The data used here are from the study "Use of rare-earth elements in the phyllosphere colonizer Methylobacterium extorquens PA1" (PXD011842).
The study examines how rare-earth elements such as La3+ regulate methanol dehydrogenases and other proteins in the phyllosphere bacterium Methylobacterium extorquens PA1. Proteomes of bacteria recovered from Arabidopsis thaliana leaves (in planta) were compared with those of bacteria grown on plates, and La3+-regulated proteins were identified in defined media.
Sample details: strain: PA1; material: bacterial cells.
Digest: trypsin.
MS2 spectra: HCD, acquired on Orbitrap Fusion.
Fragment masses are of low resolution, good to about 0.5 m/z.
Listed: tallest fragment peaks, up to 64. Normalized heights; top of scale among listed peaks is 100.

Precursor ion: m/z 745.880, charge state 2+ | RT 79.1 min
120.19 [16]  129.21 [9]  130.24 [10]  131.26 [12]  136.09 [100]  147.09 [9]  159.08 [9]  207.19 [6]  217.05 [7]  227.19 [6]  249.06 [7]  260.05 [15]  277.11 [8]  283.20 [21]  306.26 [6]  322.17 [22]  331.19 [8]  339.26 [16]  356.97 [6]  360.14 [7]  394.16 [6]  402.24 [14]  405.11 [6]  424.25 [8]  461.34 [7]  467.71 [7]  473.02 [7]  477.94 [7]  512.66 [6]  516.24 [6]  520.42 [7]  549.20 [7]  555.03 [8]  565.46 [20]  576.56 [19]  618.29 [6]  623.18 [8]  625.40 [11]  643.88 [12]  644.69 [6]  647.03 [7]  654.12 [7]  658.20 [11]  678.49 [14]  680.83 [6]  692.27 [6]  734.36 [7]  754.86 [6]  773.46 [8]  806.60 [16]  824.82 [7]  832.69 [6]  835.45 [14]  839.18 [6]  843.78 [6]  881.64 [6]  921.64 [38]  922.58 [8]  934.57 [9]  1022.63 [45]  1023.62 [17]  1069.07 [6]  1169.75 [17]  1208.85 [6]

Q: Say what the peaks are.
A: 120.19 = imm. F | 129.21 = y(1)-H2O+ | 130.24 = y(1)-NH3+ | 131.26 = a(2)+ | 136.09 = imm. Y | 147.09 = y(1)+ | 159.08 = b(2)+ | 260.05 = y(2)+ | 322.17 = b(3)+ | 331.19 = y(3)+ | 402.24 = y(4)+ | 461.34 = y(8)++ | 565.46 = y(5)+ | 576.56 = y(10)-H2O++ | 678.49 = y(6)+ | 806.60 = y(7)+ | 921.64 = y(8)+ | 922.58 = y(8)+ 13C | 1022.63 = y(9)+ | 1023.62 = y(9)+ 13C | 1169.75 = y(10)+

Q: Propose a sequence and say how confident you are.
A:
- SAYFTDQLYAALK - 99%

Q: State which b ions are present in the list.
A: b2 and b3.

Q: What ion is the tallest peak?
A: The ion imm. Y gives the peak at m/z 136.09; it corresponds to the immonium ion of tyrosine.

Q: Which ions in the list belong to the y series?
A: y1, y2, y3, y4, y5, y6, y7, y8, y9 and y10.